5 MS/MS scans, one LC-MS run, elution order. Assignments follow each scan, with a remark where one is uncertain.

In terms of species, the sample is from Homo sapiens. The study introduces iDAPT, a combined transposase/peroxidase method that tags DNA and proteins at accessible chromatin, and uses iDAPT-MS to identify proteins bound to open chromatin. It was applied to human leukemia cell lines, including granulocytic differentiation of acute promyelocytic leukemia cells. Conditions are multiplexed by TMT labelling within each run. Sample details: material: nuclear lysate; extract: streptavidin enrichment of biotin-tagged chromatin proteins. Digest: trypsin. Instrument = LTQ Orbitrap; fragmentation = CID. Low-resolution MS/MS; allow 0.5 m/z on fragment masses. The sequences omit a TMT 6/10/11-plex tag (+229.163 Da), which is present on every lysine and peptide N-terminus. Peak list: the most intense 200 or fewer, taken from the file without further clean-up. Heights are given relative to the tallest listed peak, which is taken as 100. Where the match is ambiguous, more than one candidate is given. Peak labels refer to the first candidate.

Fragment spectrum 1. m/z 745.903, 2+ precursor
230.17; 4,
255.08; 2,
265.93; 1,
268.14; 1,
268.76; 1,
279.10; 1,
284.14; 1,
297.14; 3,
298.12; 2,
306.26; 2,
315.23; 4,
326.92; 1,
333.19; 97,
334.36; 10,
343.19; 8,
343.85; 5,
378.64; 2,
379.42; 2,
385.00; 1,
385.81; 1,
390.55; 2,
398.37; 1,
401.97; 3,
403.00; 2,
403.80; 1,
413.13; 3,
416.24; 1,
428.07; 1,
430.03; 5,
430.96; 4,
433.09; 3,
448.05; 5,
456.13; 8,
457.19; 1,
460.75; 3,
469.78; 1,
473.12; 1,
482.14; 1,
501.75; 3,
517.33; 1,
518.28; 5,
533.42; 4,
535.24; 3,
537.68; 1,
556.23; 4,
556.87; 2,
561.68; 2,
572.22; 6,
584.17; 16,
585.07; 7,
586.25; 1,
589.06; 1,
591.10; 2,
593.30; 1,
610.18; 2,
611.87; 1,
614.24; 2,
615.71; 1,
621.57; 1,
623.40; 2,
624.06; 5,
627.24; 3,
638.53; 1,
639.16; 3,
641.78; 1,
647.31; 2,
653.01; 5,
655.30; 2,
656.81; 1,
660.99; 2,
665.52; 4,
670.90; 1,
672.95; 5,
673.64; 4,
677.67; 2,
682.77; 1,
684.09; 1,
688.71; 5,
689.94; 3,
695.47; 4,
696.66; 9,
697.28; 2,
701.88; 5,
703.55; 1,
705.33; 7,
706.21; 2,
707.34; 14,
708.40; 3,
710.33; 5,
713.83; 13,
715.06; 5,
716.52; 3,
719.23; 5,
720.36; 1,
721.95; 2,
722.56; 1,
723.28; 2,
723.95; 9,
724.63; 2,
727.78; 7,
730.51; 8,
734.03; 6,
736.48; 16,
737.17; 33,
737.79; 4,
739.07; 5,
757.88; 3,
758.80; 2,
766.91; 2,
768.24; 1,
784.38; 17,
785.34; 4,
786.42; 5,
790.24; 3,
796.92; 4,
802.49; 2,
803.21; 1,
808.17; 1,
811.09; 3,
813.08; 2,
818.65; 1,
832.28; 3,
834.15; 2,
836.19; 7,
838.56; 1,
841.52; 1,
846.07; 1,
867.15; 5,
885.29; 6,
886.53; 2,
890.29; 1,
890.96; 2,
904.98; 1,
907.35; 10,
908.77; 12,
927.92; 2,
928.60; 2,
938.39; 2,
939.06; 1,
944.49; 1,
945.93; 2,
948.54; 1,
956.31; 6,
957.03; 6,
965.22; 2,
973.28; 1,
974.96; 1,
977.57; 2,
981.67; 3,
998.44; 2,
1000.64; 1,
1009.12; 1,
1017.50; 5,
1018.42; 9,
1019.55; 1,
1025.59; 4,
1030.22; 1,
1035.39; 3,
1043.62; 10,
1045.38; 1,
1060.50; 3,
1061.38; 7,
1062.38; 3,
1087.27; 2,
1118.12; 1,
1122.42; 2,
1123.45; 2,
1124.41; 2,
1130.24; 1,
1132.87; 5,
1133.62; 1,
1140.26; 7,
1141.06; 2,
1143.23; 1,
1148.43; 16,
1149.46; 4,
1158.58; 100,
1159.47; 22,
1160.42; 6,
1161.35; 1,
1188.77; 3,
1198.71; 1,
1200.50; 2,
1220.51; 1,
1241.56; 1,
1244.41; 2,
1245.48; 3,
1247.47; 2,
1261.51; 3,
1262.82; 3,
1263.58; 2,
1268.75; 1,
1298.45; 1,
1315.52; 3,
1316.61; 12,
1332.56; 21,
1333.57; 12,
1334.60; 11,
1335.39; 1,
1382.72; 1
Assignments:
y3	333.19
y4	448.05
y5	535.24
y7	707.34
y9	907.35
y10	1035.39
y11	1148.43
b1	343.19
b2	456.13
b3	584.17
b5	784.38
b8	1043.62
b9	1158.58
b10	1245.48
b11	1316.61
y10-NH3	1018.42
b8-H2O	1025.59
p-H2O++	737.17
b2 iso1	457.19
b3 iso1	585.07
y7 iso1	708.40
b5 iso1	785.34
y10-NH3 iso1	1019.55
y11 iso1	1149.46
b9 iso1	1159.47
Top candidate: LLQAETASN[Deamidated]SAR
Certainty: 0.99
Next best: none
From protein: Nuclear mitotic apparatus protein 1 (NUMA1, Q14980)

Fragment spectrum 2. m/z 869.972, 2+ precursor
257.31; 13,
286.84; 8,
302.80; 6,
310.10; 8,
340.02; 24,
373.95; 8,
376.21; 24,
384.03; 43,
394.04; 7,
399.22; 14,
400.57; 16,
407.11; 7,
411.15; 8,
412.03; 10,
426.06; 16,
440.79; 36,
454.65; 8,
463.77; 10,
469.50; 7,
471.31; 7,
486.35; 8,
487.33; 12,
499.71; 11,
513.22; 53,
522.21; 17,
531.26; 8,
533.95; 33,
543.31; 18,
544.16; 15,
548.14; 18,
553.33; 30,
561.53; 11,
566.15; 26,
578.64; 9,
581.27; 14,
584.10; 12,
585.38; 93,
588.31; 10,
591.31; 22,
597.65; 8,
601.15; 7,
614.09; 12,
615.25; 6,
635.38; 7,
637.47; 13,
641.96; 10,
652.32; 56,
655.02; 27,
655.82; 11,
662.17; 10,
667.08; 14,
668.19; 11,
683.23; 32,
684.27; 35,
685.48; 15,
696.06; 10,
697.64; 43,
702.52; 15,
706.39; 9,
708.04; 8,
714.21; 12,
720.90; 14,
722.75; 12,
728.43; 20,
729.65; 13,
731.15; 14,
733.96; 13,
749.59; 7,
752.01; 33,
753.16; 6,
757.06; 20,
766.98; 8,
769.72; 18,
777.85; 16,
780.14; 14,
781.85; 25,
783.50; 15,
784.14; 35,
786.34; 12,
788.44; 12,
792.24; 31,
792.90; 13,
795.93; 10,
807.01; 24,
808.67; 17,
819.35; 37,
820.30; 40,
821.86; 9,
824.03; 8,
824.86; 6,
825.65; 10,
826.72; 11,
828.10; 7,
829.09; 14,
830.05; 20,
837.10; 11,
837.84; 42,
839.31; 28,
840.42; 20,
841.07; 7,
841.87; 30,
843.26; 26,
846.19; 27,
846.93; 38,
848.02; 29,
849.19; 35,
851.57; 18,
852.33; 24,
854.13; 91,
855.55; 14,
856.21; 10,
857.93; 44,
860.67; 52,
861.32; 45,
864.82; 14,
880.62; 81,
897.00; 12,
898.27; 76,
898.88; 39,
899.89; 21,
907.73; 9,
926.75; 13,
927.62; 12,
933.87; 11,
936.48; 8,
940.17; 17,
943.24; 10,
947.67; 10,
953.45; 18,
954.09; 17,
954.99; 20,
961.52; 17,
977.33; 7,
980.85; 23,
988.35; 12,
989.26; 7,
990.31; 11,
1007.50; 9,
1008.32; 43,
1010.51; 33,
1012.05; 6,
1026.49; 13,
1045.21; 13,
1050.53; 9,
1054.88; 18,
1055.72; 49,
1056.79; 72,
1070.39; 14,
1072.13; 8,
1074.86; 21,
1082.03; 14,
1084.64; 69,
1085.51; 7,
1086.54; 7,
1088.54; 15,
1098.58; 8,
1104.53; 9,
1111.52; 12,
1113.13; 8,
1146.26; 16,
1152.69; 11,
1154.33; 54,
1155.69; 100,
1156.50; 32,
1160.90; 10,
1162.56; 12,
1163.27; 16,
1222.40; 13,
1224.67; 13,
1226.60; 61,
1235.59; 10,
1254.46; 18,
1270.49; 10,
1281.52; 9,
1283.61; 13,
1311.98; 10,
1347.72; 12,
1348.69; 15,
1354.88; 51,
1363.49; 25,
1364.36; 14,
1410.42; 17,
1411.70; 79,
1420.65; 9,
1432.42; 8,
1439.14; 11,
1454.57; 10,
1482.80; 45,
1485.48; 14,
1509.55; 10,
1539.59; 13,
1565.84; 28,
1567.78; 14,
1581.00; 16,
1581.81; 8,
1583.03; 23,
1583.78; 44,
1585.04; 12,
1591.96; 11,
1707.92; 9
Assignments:
y6	513.22
y7	584.10
y11	1055.72
y12	1154.33
b3	486.35
b4	585.38
b5	684.27
b8	1084.64
b9	1155.69
b10	1226.60
b11	1283.61
b12	1354.88
b13	1411.70
b14	1482.80
b15	1583.78
b7-H2O	880.62
b15-H2O	1565.84
p-H2O++	860.67
b8 iso1	1085.51
b9 iso1	1156.50
Top candidate: AGQVVTIWAAGAGATH
Certainty: 0.99
Next best: none
From protein: Prelamin-A/C (LMNA, P02545)

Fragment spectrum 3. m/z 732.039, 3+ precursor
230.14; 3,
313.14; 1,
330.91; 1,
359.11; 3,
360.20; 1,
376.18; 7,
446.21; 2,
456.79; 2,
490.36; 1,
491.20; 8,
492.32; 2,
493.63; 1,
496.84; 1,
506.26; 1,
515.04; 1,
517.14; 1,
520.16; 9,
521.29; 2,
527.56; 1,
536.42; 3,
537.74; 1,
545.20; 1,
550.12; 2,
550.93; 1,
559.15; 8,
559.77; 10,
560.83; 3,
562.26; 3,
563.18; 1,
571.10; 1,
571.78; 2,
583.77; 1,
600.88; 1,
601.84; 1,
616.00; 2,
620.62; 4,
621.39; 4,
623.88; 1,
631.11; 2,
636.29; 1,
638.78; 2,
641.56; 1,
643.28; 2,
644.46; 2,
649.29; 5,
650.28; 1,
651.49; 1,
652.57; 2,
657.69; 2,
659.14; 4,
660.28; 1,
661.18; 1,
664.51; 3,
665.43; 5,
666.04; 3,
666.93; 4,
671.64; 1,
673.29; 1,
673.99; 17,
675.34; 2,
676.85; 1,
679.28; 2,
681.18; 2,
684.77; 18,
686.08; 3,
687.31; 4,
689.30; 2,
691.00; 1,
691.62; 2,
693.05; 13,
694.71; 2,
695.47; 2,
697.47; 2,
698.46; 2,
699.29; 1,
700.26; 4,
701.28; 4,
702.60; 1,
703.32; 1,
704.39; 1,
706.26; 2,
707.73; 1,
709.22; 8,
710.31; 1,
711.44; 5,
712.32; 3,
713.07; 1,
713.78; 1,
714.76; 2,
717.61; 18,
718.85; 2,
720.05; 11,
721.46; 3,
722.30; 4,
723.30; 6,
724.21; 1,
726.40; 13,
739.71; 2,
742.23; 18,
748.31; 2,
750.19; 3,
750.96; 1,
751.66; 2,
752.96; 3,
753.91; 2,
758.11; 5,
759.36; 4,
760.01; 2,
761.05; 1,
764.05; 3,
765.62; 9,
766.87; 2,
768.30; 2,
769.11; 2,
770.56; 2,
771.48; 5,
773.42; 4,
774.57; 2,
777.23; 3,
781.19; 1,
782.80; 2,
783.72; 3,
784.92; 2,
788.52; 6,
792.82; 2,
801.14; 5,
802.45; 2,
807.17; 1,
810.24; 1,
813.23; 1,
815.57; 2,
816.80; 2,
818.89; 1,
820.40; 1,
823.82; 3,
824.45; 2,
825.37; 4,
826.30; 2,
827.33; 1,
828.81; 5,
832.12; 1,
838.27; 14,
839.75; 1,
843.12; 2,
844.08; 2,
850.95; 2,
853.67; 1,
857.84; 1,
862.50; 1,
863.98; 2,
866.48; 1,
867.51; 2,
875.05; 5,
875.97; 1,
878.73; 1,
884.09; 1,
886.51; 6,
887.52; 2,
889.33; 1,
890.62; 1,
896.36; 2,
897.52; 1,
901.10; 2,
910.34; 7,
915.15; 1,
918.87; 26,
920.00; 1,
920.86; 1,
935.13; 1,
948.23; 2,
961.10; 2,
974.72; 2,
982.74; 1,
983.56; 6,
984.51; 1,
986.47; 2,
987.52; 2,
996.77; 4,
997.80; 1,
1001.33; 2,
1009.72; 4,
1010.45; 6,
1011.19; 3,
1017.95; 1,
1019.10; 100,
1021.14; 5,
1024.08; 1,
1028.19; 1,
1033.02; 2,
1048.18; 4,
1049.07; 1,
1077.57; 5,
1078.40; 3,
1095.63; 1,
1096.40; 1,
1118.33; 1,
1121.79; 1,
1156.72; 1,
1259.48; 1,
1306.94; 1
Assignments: none made
Top candidate: no peptide assigned

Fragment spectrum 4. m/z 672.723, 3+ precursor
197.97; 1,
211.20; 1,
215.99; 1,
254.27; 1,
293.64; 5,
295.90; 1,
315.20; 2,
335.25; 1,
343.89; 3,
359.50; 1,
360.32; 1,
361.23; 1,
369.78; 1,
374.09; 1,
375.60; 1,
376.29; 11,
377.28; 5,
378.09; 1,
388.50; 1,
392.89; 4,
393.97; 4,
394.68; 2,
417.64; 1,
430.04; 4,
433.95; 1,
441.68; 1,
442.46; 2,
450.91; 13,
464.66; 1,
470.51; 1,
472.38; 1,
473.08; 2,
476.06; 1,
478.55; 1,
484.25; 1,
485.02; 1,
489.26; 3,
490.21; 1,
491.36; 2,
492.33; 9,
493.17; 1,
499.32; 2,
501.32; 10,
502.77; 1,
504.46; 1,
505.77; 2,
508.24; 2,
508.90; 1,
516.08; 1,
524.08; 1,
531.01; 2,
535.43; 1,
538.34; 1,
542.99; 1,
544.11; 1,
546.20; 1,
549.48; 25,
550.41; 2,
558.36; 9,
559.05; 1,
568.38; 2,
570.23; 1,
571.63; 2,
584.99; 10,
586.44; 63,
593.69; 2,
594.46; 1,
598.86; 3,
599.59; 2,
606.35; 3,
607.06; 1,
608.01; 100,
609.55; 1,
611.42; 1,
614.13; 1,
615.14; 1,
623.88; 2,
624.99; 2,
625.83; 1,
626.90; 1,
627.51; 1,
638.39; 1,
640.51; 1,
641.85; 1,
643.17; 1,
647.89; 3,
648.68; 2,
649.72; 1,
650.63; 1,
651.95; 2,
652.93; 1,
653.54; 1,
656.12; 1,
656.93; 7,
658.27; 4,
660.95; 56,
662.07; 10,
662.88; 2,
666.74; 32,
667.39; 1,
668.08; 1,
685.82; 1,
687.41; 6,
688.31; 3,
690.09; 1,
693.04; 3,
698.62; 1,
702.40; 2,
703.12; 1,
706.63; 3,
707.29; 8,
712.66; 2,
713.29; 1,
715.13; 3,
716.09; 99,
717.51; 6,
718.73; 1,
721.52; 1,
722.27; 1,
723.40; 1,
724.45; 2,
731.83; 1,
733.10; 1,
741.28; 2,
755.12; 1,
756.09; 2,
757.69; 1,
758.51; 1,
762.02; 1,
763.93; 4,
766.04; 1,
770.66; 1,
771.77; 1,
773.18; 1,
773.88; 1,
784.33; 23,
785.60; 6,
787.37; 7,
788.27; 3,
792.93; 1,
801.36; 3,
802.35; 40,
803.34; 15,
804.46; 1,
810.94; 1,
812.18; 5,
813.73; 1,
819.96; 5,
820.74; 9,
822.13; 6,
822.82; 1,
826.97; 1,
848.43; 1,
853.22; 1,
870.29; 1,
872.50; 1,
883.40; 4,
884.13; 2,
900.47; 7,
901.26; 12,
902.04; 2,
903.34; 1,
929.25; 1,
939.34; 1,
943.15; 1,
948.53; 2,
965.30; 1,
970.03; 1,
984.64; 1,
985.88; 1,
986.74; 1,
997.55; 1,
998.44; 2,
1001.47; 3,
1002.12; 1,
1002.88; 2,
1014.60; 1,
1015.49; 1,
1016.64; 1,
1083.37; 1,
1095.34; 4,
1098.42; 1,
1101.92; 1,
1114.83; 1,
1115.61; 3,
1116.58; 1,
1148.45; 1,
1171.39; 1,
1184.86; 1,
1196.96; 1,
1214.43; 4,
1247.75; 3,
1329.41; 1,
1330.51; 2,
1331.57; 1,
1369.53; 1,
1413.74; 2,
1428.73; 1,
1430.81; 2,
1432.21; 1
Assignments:
y1	376.29
y2	489.26
y3	586.44
y4	687.41
y5	802.35
y6	901.26
b5	787.37
b6	900.47
b6++	450.91
b7	1001.47
b7++	501.32
b8	1115.61
b8++	558.36
b9	1214.43
b9++	608.01
b13++	820.74
y5-H2O	784.33
b7-H2O++	492.33
b8-H2O++	549.48
b9-H2O++	598.86
p-H2O+++	666.74
y2 iso1	490.21
y4 iso1	688.31
b5 iso1	788.27
y5 iso1	803.34
Top candidate: QNLMALTNVDTPLK
Certainty: 0.99
Next best: none
From protein: Cell division cycle 5-like protein (CDC5L, Q99459)

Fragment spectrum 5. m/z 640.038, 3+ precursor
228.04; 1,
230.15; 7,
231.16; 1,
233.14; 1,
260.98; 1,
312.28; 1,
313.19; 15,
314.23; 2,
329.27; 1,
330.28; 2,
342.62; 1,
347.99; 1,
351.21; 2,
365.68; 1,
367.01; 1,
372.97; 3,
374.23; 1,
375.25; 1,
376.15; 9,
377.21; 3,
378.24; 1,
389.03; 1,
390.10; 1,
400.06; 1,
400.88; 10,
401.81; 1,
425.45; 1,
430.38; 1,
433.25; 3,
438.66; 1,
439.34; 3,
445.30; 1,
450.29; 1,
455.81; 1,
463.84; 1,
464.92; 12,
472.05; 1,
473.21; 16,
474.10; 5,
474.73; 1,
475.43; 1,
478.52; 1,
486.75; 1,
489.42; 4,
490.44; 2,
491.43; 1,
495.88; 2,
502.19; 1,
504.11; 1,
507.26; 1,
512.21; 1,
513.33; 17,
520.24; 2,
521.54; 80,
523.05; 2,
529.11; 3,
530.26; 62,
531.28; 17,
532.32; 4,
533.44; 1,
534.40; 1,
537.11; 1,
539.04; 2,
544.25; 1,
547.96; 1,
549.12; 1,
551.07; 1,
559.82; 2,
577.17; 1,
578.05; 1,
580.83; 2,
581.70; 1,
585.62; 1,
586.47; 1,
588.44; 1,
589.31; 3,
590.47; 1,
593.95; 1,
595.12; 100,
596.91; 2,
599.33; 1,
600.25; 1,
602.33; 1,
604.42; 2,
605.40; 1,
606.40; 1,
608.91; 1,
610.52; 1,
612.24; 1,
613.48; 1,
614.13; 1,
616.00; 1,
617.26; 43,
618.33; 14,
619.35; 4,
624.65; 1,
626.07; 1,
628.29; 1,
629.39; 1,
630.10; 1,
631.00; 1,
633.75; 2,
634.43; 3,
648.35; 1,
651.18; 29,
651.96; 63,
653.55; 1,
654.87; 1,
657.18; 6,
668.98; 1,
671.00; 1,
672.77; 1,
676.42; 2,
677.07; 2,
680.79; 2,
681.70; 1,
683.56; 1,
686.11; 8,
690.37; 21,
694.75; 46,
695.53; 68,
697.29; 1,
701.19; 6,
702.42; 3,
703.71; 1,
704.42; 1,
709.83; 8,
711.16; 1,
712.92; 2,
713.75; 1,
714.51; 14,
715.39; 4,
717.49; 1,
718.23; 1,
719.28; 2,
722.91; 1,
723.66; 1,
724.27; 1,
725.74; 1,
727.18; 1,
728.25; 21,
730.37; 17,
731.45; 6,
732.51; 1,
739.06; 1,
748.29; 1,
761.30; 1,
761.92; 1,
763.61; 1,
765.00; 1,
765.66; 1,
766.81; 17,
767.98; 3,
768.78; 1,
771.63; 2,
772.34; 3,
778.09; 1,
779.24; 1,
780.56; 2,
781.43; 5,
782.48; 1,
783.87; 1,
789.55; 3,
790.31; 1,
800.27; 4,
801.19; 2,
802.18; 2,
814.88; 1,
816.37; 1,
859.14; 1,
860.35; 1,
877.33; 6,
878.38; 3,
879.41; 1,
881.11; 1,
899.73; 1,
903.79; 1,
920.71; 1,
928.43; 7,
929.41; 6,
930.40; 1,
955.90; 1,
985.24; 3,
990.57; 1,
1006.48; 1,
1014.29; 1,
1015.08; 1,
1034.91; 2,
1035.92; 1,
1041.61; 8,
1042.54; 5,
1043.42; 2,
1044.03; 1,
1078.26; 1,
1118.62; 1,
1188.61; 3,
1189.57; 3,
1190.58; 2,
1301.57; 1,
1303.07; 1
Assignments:
y1	376.15
y2	473.21
y3	530.26
y4	617.26
y5	730.37
y6	877.33
y6++	439.34
y7++	495.88
y8++	559.82
y11++	695.53
b3	529.11
b5	701.19
b6	800.27
b6++	400.88
b7	928.43
b7++	464.92
b8	1041.61
b8++	521.54
b9	1188.61
b9++	595.12
b10++	651.18
b11++	694.75
b12-H2O++	714.51
y2 iso1	474.10
y3 iso1	531.28
y4 iso1	618.33
y5 iso1	731.45
b6 iso1	801.19
y6 iso1	878.38
b8 iso1	1042.54
b9 iso1	1189.57
Top candidate: VAETAVQLFISGD[Dehydrated]K
Certainty: 0.85
Next best: none
From protein: Eukaryotic peptide chain release factor subunit 1 (ETF1, P62495)